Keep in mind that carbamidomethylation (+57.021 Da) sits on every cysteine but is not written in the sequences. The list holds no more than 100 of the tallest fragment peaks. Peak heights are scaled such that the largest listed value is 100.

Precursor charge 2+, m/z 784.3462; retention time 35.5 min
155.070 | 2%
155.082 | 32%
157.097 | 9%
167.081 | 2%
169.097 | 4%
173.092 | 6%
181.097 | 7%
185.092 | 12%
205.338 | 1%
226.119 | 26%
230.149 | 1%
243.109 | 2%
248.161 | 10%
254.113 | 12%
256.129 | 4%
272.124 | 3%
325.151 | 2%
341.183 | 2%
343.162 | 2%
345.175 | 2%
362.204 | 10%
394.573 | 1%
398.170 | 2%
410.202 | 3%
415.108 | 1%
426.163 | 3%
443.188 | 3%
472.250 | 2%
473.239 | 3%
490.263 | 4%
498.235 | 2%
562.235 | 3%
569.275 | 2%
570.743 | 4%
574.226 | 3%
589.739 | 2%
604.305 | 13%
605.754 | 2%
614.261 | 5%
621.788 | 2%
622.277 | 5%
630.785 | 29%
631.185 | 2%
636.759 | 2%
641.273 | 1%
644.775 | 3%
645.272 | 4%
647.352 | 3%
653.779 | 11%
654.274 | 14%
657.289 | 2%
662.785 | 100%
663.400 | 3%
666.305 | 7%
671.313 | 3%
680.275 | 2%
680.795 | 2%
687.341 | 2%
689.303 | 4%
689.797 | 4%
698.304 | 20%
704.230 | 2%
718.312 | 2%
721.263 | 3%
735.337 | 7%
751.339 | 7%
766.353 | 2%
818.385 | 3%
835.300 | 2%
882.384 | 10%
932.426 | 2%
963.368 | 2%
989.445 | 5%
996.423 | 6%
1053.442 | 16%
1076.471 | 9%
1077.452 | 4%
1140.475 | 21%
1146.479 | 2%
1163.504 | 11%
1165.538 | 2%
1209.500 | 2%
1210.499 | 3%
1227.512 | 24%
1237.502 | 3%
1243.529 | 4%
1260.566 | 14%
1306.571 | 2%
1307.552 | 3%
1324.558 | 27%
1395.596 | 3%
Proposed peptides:
  ATAPSSGNMM(+15.99)NQNTK (weak, 50%)
  ATAPSSGNM(+15.99)MNQNTK (weak, 50%)
Peak labels for the leading candidate: 662.785 (y12++) | 155.082 (b2-H2O) | 630.785 (y12-CH4SO++) | 1324.558 (y12) | 226.119 (b3-H2O) | 1227.512 (y11) | 1140.475 (y10) | 698.304 (y13++) | 1053.442 (y9) | 654.274 (y12-NH3++) | 1260.566 (y12-CH4SO) | 604.305 (y5) | 185.092 (internal-PS) | 254.113 (internal-PSS-H2O) | 653.779 (y12-H2O++) | 362.204 (y3) | 882.384 (y7) | 248.161 (y2) | 157.097 (internal-PS-CO) | 666.305 (y13-CH4SO++) | 751.339 (y6) | 996.423 (y8) | 173.092 (b2) | 989.445 (y9-CH4SO) | 614.261 (y11++) | 490.263 (y4) | 689.797 (y13-NH3++) | 169.097 (internal-AP) | 689.303 (y13-H2O++) | 256.129 (internal-APS) | 570.743 (y10++) | 473.239 (y4-NH3) | 818.385 (y7-CH4SO) | 410.202 (b5-H2O) | 1395.596 (y13) | 562.235 (y10-NH3++) | 272.124 (internal-PSS) | 574.226 (internal-PSSGNM) | 1210.499 (y11-H2O 13C) | 443.188 (internal-PSSGN) | 341.183 (b4) | 345.175 (y3-NH3) | 167.081 (internal-PS-H2O) | 932.426 (y8-CH4SO) | 1209.500 (y11-H2O) | 343.162 (internal-APSS) | 687.341 (y6-CH4SO) | 243.109 (internal-NQ) | 472.250 (y4-H2O) | 230.149 (y2-H2O)

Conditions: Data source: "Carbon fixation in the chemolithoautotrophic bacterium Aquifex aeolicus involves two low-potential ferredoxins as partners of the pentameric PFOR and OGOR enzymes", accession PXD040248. Source organism: Aquifex aeolicus. Conditions of this sample: strain: VF5; material: cells; medium: SME mineral medium with thiosulfate under H2/CO2; time: late exponential phase; extract: total protein extract (5% SDS), S-Trap digestion. Proteins were subjected to digestion with trypsin. The spectra come from Q Exactive, and fragmentation was by HCD.